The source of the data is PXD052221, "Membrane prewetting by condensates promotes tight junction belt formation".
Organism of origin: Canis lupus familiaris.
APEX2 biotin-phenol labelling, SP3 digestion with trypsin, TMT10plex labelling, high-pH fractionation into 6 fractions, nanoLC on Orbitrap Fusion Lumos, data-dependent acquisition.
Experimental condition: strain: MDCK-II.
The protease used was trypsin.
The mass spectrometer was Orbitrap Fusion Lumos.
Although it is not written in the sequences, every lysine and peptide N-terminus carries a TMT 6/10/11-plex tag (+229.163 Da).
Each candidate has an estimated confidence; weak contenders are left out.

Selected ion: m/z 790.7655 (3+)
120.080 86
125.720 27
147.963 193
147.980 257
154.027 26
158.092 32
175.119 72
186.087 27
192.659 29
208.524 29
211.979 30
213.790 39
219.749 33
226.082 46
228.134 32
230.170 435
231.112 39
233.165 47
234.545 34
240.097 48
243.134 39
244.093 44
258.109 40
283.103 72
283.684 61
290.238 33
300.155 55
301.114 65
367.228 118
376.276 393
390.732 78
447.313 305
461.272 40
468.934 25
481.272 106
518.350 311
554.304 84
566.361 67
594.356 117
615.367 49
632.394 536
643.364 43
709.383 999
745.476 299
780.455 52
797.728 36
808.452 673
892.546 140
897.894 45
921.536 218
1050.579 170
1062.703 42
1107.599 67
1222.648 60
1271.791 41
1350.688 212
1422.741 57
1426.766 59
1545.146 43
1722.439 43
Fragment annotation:
376.276  y1 +K
447.313  y2 +A
518.350  y3 +A
632.394  y4 +N
745.476  y5 +I
892.546  y6 +F
367.228  b1 +H
481.272  b2 +N
594.356  b3 +I
709.383  b4 +D
808.452  b5 +V
921.536  b6 +L
461.272  b6++
1050.579  b7 +E
1107.599  b8 +G
554.304  b8++
1350.688  b10 +NE
615.367  y4-NH3
566.361  a3
780.455  a5
158.092  int NA-CO
186.087  int NA
226.082  int NE-H2O
228.134  int NI
240.097  int EQ-H2O
243.134  int LE
244.093  int NE
258.109  int EQ
283.103  int EGN-H2O
300.155  int LEG
301.114  int EGN
120.080  imm. F
230.170  tag ion
Candidate peptides: {"HNIDVLEGNEQFINAAK": 0.99}
PTMs: only the fixed ones
Molecular formula: C99[13C]8H170N26[15N]2O32
Precursor error: +0.1 ppm
Explained intensity: 80%
Source protein: Trypsin (P00761)
Organism: Sus scrofa
Neutral mass: 2369.275 Da